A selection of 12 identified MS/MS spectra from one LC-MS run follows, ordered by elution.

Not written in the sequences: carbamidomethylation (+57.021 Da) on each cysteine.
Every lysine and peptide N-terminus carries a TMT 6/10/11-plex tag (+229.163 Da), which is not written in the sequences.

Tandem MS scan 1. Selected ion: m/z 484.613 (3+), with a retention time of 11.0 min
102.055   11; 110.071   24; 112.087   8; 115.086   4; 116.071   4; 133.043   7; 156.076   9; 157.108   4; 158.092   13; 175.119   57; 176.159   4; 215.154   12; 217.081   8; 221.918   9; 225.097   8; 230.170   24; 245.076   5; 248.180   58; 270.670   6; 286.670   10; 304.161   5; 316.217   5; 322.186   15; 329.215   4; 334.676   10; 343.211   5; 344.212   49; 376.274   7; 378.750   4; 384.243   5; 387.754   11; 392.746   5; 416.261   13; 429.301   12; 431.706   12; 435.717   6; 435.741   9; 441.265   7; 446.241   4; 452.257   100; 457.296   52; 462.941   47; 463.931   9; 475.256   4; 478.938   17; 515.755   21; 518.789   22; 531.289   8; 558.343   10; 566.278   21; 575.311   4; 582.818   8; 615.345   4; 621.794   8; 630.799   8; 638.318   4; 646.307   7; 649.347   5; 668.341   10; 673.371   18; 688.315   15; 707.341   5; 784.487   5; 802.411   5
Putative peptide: RGELVHDQIR [0.99]
Cleavages seen: 7 of 9
Assigned peaks: 102.055 [immonium E], 110.071 [immonium H], 112.087 [immonium R-NH3], 157.108 [y(1)-H2O], 158.092 [y(1)-NH3], 175.119 [y(1)], 230.170 [tag ion], 286.670 [b(3)(2+)], 334.676 [y(5)(2+)], 343.211 [b(4)(2+)], 392.746 [b(5)(2+)], 416.261 [y(3)], 478.938 [precursor-NH3(3+)], 518.789 [b(7)(2+)], 531.289 [y(4)], 582.818 [b(8)(2+)], 668.341 [y(5)], 784.487 [b(5)]

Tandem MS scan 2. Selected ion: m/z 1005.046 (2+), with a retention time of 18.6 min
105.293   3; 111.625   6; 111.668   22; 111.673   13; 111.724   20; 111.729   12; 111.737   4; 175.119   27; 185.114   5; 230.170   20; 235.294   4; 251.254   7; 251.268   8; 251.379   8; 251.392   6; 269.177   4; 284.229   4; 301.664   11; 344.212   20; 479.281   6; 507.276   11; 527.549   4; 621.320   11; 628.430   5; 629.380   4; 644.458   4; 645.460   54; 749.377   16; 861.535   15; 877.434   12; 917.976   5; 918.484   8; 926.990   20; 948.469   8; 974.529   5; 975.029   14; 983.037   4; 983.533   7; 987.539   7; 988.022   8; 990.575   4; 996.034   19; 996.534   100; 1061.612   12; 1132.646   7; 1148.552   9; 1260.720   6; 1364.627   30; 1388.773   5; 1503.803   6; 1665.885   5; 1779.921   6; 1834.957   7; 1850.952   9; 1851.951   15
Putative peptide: NYNQQAAETDLKR [0.99]
Cleavages seen: 10 of 12
Species: Oceanidesulfovibrio marinus
Assigned peaks: 175.119 [y(1)], 230.170 [tag ion], 344.212 [b(1)], 479.281 [a(2)], 507.276 [b(2)], 621.320 [b(3)], 628.430 [y(3)-NH3], 645.460 [y(3)], 749.377 [b(4)], 861.535 [y(5)], 877.434 [b(5)], 948.469 [b(6)], 990.575 [y(6)], 996.034 [precursor-H2O(2+)], 996.534 [precursor-NH3(2+)], 1061.612 [y(7)], 1132.646 [y(8)], 1148.552 [b(8)], 1260.720 [y(9)], 1364.627 [b(10)], 1388.773 [y(10)], 1665.885 [y(12)], 1834.957 [b(12)]

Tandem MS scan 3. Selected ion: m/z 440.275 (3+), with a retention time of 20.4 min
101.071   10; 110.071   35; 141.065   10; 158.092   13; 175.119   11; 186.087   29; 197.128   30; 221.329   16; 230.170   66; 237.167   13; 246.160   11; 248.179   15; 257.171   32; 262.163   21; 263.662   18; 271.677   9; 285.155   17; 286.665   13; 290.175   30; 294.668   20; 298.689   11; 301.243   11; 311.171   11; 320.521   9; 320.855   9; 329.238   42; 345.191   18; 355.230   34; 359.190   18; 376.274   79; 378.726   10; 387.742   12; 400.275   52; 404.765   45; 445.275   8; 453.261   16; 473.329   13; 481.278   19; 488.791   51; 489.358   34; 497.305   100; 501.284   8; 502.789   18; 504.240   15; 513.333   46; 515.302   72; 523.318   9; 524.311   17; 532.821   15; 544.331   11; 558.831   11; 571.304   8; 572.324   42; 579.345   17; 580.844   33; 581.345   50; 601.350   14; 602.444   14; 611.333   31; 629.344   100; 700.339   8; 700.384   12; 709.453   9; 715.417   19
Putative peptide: SRDELLK [0.90]
Cleavages seen: 4 of 6
Species: Oceanidesulfovibrio marinus
Assigned peaks: 230.170 [tag ion], 294.668 [b(3)(2+)], 359.190 [b(4)(2+)], 376.274 [y(1)], 489.358 [y(2)], 571.304 [b(3)-NH3], 602.444 [y(3)], 700.339 [b(4)-NH3]

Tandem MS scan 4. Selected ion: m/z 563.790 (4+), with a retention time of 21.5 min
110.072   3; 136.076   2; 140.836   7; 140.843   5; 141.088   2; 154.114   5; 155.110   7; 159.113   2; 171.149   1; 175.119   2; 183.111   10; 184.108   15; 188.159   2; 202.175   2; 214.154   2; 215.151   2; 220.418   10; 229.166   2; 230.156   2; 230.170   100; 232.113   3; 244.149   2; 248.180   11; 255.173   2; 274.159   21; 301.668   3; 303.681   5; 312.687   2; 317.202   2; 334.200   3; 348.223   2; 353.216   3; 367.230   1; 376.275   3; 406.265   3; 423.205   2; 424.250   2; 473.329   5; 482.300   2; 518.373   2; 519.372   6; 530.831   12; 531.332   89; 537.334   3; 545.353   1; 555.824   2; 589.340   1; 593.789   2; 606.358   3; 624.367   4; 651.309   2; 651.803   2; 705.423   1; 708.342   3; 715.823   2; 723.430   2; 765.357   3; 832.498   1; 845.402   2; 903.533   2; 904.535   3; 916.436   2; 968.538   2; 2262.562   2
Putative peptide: HGISVVEDAAQAHGAAYNGR [0.90]
Cleavages seen: 11 of 19
Assigned peaks: 110.072 [immonium H], 136.076 [immonium Y], 175.119 [y(1)], 230.170 [tag ion], 303.681 [b(4)-H2O(2+)], 312.687 [b(4)(2+)], 353.216 [b(5)-H2O(2+)], 367.230 [b(1)], 423.205 [y(8)(2+)], 424.250 [b(2)], 537.334 [b(3)], 593.789 [y(12)(2+)], 606.358 [b(4)-H2O], 624.367 [b(4)], 705.423 [b(5)-H2O], 708.342 [y(7)], 715.823 [y(14)(2+)], 723.430 [b(5)], 765.357 [y(15)(2+)], 845.402 [y(8)], 916.436 [y(9)]

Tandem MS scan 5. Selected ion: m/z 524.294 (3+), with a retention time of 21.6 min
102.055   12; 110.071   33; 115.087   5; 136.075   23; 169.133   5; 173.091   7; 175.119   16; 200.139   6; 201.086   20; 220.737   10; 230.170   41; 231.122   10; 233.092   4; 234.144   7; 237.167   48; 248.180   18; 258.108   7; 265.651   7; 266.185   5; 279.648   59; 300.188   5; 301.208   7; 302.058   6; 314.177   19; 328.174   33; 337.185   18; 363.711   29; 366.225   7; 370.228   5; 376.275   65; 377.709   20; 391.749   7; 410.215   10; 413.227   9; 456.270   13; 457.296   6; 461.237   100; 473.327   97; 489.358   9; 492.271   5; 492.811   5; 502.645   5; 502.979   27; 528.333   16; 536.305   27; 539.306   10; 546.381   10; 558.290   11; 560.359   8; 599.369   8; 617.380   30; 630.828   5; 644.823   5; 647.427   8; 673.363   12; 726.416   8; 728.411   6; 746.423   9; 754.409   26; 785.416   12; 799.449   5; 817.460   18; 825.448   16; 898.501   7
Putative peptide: ACPPVAEGSPK [0.99]
Cleavages seen: 9 of 10
Assigned peaks: 102.055 [immonium E], 173.091 [internal AE-CO], 201.086 [internal AE], 230.170 [tag ion], 237.167 [y(2)(2+)], 258.108 [internal AEG], 300.188 [y(4)-H2O(2+)], 301.208 [b(1)], 376.275 [y(1)], 461.237 [b(2)], 473.327 [y(2)], 558.290 [b(3)], 560.359 [y(3)], 599.369 [y(4)-H2O], 617.380 [y(4)], 726.416 [a(5)], 728.411 [y(5)-H2O], 746.423 [y(5)], 754.409 [b(5)], 799.449 [y(6)-H2O], 817.460 [y(6)], 825.448 [b(6)]

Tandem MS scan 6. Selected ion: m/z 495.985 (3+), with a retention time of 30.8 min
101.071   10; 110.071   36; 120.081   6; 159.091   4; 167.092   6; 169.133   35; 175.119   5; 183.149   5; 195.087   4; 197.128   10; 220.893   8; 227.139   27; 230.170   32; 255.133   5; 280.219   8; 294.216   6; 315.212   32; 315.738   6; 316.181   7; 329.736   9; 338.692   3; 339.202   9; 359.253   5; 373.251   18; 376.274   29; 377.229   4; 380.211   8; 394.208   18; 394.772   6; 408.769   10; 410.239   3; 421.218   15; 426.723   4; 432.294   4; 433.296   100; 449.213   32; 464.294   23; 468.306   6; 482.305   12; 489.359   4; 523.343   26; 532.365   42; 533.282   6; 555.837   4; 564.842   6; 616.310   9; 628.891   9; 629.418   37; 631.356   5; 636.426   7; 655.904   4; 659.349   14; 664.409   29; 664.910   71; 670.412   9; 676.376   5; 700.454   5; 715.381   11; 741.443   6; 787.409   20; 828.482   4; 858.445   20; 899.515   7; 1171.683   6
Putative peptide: KASAFFK [0.99]
Cleavages seen: 6 of 6
Species: Oceanidesulfovibrio marinus
Assigned peaks: 120.081 [immonium F], 230.170 [tag ion], 294.216 [b(1)(2+)], 329.736 [b(2)(2+)], 373.251 [b(3)(2+)], 376.274 [y(1)], 408.769 [b(4)(2+)], 482.305 [b(5)(2+)], 523.343 [y(2)], 555.837 [b(6)(2+)], 670.412 [y(3)], 741.443 [y(4)], 828.482 [y(5)], 899.515 [y(6)]

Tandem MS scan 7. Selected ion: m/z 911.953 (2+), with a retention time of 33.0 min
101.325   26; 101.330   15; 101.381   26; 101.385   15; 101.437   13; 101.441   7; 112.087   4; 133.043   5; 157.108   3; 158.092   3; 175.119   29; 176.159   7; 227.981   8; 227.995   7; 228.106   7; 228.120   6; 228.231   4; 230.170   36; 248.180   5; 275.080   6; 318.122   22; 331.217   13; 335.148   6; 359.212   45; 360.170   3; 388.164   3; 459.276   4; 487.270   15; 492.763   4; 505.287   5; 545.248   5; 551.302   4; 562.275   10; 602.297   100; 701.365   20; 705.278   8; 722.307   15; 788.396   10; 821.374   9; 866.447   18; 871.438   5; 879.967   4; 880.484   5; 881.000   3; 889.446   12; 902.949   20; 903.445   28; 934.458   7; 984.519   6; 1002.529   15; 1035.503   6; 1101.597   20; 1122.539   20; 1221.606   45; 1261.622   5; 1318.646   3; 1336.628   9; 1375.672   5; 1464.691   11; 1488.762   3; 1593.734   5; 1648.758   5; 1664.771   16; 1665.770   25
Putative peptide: EQDVSTLVCGGICR [0.99]
Cleavages seen: 13 of 13
Species: Oceanidesulfovibrio marinus
Assigned peaks: 112.087 [immonium R-NH3], 133.043 [immonium C(cam)], 157.108 [y(1)-H2O], 158.092 [y(1)-NH3], 175.119 [y(1)], 230.170 [tag ion], 275.080 [internal CGG], 318.122 [y(2)-NH3], 331.217 [a(1)], 335.148 [y(2)], 359.212 [b(1)], 388.164 [internal CGGI], 459.276 [a(2)], 487.270 [b(2)], 545.248 [y(5)-NH3], 562.275 [y(5)], 602.297 [b(3)], 701.365 [b(4)], 705.278 [y(6)-NH3], 722.307 [y(6)], 788.396 [b(5)], 821.374 [y(7)], 871.438 [b(6)-H2O], 889.446 [b(6)], 902.949 [precursor-H2O(2+)], 903.445 [precursor-NH3(2+)], 934.458 [y(8)], 984.519 [b(7)-H2O], 1002.529 [b(7)], 1035.503 [y(9)], 1101.597 [b(8)], 1122.539 [y(10)], 1221.606 [y(11)], 1261.622 [b(9)], 1318.646 [b(10)], 1336.628 [y(12)], 1375.672 [b(11)], 1464.691 [y(13)], 1488.762 [b(12)]

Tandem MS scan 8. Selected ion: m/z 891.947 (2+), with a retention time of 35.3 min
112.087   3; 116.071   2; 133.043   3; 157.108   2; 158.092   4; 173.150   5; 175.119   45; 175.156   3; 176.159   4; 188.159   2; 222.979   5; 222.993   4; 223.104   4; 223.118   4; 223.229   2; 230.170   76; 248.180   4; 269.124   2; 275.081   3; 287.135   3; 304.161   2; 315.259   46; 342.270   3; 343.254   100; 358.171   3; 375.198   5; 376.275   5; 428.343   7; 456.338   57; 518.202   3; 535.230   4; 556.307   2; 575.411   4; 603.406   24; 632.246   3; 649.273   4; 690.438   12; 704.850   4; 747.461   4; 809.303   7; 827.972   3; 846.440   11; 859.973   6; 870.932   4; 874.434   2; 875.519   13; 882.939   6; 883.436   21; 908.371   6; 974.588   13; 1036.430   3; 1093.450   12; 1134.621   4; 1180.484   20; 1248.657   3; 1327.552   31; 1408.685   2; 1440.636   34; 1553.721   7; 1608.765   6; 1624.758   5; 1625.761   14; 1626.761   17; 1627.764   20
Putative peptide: IIFSGQVCNCAER [0.99]
Cleavages seen: 12 of 12
Assigned peaks: 112.087 [immonium R-NH3], 133.043 [immonium C(cam)], 157.108 [y(1)-H2O], 158.092 [y(1)-NH3], 175.119 [y(1)], 230.170 [tag ion], 275.081 [internal CN], 287.135 [y(2)-NH3], 304.161 [y(2)], 315.259 [a(1)], 343.254 [b(1)], 358.171 [y(3)-NH3], 375.198 [y(3)], 428.343 [a(2)], 456.338 [b(2)], 518.202 [y(4)-NH3], 535.230 [y(4)], 575.411 [a(3)], 603.406 [b(3)], 632.246 [y(5)-NH3], 649.273 [y(5)], 690.438 [b(4)], 747.461 [b(5)], 809.303 [y(6)], 875.519 [b(6)], 882.939 [precursor-H2O(2+)], 883.436 [precursor-NH3(2+)], 908.371 [y(7)], 974.588 [b(7)], 1036.430 [y(8)], 1093.450 [y(9)], 1134.621 [b(8)], 1180.484 [y(10)], 1248.657 [b(9)], 1327.552 [y(11)], 1408.685 [b(10)], 1440.636 [y(12)], 1608.765 [b(12)]

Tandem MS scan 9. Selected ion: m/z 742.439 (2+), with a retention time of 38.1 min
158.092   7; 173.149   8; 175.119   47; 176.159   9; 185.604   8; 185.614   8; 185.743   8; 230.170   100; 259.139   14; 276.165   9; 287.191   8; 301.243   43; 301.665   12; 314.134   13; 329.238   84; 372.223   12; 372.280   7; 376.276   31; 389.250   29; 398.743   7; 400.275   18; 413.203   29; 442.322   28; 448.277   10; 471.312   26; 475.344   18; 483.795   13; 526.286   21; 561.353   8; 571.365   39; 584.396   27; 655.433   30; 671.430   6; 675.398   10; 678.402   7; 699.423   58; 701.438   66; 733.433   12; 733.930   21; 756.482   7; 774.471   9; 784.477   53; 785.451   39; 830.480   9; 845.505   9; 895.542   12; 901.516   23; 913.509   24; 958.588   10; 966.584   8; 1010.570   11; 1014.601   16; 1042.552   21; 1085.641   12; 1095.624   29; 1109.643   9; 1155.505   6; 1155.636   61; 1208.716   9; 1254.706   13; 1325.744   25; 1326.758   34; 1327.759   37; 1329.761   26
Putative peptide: VLEQPVAELTR [0.99]
Cleavages seen: 9 of 10
Species: Oceanidesulfovibrio marinus
Assigned peaks: 158.092 [y(1)-NH3], 175.119 [y(1)], 230.170 [tag ion], 259.139 [y(2)-NH3], 276.165 [y(2)], 301.243 [a(1)], 329.238 [b(1)], 372.223 [y(3)-NH3], 389.250 [y(3)], 442.322 [b(2)], 571.365 [b(3)], 671.430 [a(4)], 699.423 [b(4)], 733.433 [precursor-H2O(2+)], 733.930 [precursor-NH3(2+)], 785.451 [y(7)], 895.542 [b(6)], 913.509 [y(8)], 966.584 [b(7)], 1042.552 [y(9)], 1095.624 [b(8)], 1155.636 [y(10)], 1208.716 [b(9)]
Probable second peptide in the scan: GLALAEPEVK (2+, m/z 742.96): 376.276 [y(1)], 400.275 [b(2)], 471.312 [b(3)], 475.344 [y(2)], 584.396 [b(4)], 655.433 [b(5)], 701.438 [y(4)], 784.477 [b(6)], 830.480 [y(5)], 901.516 [y(6)], 1010.570 [b(8)], 1014.601 [y(7)], 1085.641 [y(8)], 1109.643 [b(9)]

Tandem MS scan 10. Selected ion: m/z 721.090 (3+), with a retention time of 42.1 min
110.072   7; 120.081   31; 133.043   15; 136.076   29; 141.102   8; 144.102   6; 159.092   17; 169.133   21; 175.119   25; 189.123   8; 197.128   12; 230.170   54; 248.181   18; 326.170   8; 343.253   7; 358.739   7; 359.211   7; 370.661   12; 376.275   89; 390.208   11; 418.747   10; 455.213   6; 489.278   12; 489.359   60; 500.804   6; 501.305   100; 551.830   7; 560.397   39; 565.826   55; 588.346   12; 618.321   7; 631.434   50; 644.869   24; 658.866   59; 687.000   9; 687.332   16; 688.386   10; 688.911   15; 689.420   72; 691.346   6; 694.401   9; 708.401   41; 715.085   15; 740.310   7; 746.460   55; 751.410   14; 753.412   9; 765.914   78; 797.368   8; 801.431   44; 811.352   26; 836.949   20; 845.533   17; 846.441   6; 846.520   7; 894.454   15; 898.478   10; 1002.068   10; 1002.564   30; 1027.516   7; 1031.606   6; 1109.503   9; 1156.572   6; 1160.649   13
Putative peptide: EKIGDEWVDAALK [0.99]
Cleavages seen: 10 of 12
Species: Oceanidesulfovibrio marinus
Assigned peaks: 159.092 [immonium W], 230.170 [tag ion], 358.739 [b(2)(2+)], 359.211 [b(1)], 376.275 [y(1)], 489.359 [y(2)], 501.305 [b(5)(2+)], 560.397 [y(3)], 565.826 [b(6)(2+)], 631.434 [y(4)], 658.866 [b(7)(2+)], 708.401 [b(8)(2+)], 715.085 [precursor-H2O(3+)], 746.460 [y(5)], 765.914 [b(9)(2+)], 801.431 [b(10)(2+)], 836.949 [b(11)(2+)], 845.533 [y(6)], 1031.606 [y(7)], 1160.649 [y(8)]

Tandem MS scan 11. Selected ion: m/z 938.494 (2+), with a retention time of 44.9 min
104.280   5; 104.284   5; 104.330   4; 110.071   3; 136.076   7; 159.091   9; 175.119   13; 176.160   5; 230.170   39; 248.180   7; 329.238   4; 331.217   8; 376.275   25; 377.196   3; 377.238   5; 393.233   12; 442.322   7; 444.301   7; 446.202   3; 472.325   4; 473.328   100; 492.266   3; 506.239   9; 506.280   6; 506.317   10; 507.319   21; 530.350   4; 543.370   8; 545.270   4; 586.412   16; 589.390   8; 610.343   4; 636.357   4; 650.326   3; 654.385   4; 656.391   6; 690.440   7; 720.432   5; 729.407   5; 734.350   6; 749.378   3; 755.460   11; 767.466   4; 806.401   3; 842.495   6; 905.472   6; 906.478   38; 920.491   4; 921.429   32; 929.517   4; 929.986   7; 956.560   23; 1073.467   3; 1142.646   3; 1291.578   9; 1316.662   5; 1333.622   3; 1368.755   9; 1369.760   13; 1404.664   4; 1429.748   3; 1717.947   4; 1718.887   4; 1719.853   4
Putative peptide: TIVFISHDLDEAMR [0.90]
Cleavages seen: 9 of 13
Assigned peaks: 110.071 [immonium H], 175.119 [y(1)], 230.170 [tag ion], 331.217 [b(1)], 377.196 [y(3)], 444.301 [b(2)], 506.239 [y(4)], 543.370 [b(3)], 690.440 [b(4)], 734.350 [y(6)], 929.986 [precursor-NH3(2+)], 1073.467 [y(9)], 1142.646 [b(8)], 1333.622 [y(11)]

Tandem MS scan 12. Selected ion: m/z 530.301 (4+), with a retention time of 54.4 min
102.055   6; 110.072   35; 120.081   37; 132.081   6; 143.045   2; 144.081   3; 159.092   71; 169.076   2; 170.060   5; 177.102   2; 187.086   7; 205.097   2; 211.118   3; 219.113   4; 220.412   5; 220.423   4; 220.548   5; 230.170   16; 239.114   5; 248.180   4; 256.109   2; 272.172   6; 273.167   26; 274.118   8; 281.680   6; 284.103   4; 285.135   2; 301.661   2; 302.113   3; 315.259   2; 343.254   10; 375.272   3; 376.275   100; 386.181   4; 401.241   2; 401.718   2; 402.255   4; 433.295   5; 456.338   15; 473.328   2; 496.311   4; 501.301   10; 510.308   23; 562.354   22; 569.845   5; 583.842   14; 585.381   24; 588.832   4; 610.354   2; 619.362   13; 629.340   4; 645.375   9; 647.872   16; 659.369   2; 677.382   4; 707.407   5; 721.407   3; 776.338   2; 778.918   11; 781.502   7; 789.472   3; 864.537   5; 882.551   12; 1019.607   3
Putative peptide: LLEPVTHFAGFDWK [0.99]
Cleavages seen: 12 of 13
Species: Oceanidesulfovibrio marinus
Assigned peaks: 102.055 [immonium E], 110.072 [immonium H], 120.081 [immonium F], 159.092 [immonium W], 177.102 [internal GF-CO], 205.097 [internal GF], 211.118 [internal TH-CO], 219.113 [internal FA], 230.170 [tag ion], 239.114 [internal TH], 273.167 [y(2)-NH3(2+)], 274.118 [internal DW-CO], 281.680 [y(2)(2+)], 285.135 [internal HF], 302.113 [internal DW], 315.259 [a(1)], 343.254 [b(1)], 376.275 [y(1)], 386.181 [internal THF], 456.338 [b(2)], 501.301 [b(7)-H2O(2+)], 510.308 [b(7)(2+)], 562.354 [y(2)], 583.842 [b(8)(2+)], 585.381 [b(3)], 610.354 [b(9)-H2O(2+)], 619.362 [b(9)(2+)], 647.872 [b(10)(2+)], 659.369 [y(3)-H2O], 677.382 [y(3)], 721.407 [b(11)(2+)], 778.918 [b(12)(2+)], 781.502 [b(5)], 864.537 [b(6)-H2O], 882.551 [b(6)], 1019.607 [b(7)]

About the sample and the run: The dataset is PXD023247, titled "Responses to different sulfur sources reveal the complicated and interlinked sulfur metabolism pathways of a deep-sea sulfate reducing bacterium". The sample originates from Oceanidesulfovibrio marinus. Sample details: run type: fraction series; strain: CS1; material: cells. The protein sample was treated with trypsin for digestion. The fragmentation method was HCD, and the measurements were made on Q Exactive Plus.